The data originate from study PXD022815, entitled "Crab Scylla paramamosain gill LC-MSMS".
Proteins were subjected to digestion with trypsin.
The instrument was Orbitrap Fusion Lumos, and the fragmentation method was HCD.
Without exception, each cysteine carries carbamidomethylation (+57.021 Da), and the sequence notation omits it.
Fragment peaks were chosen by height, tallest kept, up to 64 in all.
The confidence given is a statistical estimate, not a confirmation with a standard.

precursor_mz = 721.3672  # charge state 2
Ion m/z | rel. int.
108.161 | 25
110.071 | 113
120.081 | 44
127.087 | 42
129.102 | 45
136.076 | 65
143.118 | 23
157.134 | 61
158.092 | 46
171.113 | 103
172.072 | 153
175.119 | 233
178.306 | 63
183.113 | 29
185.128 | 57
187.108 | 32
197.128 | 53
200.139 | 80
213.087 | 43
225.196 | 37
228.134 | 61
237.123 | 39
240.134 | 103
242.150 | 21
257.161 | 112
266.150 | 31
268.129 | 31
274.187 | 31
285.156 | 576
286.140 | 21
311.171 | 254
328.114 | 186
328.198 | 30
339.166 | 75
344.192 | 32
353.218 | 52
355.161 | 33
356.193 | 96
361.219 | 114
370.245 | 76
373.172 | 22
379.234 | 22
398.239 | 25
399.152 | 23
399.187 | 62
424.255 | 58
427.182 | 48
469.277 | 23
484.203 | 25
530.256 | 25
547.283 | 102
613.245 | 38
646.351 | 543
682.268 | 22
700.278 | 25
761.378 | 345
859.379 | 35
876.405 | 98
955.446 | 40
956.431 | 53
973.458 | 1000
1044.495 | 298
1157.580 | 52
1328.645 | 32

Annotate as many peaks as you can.
y9 973.46, b3 285.16, y6 646.35, y7 761.38, y10 1044.50, y1 175.12, int PDD 328.11, int GN 172.07, y3 361.22, a3 257.16, b2 171.11, y5 547.28, y8 876.41, int GNLA 356.19, int NL-CO 200.14, a4 370.25, int NL 228.13, int LA-CO 157.13, int LA 185.13, y9-NH3 956.43, y11 1157.58, int PDDV 427.18, y1-NH3 158.09, int PD 213.09, y9-H2O 955.45, int PDDVGE 613.25, y8-NH3 859.38, y3-NH3 344.19, int SV 187.11, y13 1328.65, y2 274.19, b3-NH3 268.13, b4 398.24, int PDDVG 484.20, y5-NH3 530.26, b5 469.28, int APDD 399.15, a2 143.12, int VGES 373.17, int VGE 286.14

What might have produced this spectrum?
  IGNLAPDDVGESVR, confident

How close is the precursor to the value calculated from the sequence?
m/z calculated: 721.3677. Resulting error: -0.7 ppm.

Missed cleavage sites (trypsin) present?
It has none.